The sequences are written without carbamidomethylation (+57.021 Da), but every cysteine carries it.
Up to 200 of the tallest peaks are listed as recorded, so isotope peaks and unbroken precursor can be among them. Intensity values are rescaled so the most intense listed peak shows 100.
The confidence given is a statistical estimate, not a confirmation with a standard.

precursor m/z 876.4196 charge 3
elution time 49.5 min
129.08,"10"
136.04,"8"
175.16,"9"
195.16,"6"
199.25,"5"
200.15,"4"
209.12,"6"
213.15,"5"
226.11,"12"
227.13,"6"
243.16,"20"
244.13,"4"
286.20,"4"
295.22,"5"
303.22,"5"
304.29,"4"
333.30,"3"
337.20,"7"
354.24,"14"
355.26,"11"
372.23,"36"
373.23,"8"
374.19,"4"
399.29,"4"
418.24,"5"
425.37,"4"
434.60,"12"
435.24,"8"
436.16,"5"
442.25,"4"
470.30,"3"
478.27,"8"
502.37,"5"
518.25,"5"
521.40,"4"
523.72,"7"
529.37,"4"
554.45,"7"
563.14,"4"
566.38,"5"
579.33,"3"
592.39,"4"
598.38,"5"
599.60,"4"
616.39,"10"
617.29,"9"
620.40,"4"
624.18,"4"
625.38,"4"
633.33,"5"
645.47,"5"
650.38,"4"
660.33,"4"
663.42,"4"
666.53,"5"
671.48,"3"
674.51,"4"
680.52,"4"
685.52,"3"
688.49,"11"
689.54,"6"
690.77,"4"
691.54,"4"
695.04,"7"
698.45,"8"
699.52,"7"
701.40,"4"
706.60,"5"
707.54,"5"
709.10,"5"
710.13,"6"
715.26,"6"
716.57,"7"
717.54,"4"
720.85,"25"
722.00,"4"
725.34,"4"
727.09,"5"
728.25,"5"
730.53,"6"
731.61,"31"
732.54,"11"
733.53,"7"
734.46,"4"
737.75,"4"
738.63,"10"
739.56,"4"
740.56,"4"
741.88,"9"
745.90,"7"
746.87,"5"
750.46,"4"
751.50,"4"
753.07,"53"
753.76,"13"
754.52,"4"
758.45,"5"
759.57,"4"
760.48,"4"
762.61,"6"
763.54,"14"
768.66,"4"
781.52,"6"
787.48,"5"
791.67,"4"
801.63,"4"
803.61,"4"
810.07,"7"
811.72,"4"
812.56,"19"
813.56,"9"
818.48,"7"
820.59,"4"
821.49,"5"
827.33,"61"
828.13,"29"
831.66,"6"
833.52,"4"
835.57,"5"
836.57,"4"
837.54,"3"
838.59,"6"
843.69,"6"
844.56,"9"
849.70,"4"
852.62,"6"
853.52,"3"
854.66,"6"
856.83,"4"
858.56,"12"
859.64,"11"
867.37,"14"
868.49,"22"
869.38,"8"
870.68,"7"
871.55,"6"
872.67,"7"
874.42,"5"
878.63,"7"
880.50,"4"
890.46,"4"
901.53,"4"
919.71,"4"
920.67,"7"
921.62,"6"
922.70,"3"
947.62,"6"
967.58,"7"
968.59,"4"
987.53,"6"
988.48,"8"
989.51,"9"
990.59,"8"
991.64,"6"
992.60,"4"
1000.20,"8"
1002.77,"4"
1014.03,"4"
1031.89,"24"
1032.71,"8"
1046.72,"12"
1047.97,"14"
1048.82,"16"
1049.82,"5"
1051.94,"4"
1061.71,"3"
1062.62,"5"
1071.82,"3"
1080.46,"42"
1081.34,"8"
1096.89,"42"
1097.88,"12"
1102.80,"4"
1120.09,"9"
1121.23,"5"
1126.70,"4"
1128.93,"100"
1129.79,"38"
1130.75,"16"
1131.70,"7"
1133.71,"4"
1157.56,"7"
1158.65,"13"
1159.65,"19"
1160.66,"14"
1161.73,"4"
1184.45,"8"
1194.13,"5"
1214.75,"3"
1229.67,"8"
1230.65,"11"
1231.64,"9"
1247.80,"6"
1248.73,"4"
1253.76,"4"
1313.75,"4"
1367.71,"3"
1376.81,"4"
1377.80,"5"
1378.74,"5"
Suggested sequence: NKEPPPADAM[+15.9949]ETTVYVHDVVNER
Confidence: 99%
Not ruled out: none
Monoisotopic mass: 2626.2333 Da; Error: +1.4 ppm; Cleavages seen: 13 of 22; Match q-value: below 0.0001; Species: Toxoplasma gondii; Measured neutral mass: 2626.237 Da
Peak identities: 175.16 (y1), 418.24 (y3), 616.39 (y5), 731.61 (y6), 868.49 (y7), 967.58 (y8), 1229.67 (y10), 478.27 (y12(3+)), 1031.89 (y18(2+)), 1080.46 (y19(2+)), 1128.93 (y20(2+)), 753.07 (y20(3+)), 243.16 (b2), 372.23 (b3), 566.38 (b5), 663.42 (b6), 354.24 (b3-18), 226.11 (b2-17 or b4-18(2+)), 373.23 (b3 M+1), 732.54 (y6 M+1), 869.38 (y7 M+1), 968.59 (y8 M+1)

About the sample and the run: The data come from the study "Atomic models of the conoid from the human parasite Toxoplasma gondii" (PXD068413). The sample originates from Toxoplasma gondii. Proteolytic enzyme: trypsin. For these measurements the instrument was Orbitrap Eclipse. Expect fragment mass errors of up to 0.5 m/z.